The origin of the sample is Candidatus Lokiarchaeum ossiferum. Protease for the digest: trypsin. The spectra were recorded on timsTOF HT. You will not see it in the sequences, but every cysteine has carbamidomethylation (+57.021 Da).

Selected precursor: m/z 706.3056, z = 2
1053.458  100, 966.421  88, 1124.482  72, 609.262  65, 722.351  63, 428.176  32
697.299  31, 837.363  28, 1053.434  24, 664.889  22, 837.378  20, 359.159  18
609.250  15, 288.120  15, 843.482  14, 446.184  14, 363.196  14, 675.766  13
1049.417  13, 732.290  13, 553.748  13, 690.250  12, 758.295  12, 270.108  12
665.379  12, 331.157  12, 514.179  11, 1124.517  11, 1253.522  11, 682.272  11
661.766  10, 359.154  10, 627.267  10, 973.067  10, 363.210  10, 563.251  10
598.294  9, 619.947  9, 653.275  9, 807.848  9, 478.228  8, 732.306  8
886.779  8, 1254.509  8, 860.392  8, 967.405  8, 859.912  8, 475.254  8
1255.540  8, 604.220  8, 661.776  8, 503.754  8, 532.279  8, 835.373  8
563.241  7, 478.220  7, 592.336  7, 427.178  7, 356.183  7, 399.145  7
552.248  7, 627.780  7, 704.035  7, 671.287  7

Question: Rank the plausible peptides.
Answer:
* ASEASEDLMDSTR - firm, 99%

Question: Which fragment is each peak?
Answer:
y3 +STR	363.196
y4 +D	478.228
y5 +M	609.262
y6 +L	722.351
y7 +D	837.378
y8 +E	966.421
y9 +S	1053.458
y10 +A	1124.482
y11 +E	1253.522
y11++	627.267
b3 +ASE	288.120
b4 +A	359.154
b5 +S	446.184
b7 +ED	690.250
b10 +LMD	1049.417
y10-H2O++	553.748
y12-H2O++	661.776
b3-H2O	270.108
b5-H2O	428.176
p-H2O++	697.299

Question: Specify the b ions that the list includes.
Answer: b3, b4, b5, b7 and b10.

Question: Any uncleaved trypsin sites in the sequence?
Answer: Zero.

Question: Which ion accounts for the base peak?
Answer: The ion at m/z 1053.458 is y9, corresponding to the last 9 residues (SEDLMDSTR), charge 1+.

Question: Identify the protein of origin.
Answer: Uncharacterized protein (NEF87_001843, A0ABY6HQE2), residues 254 to 266.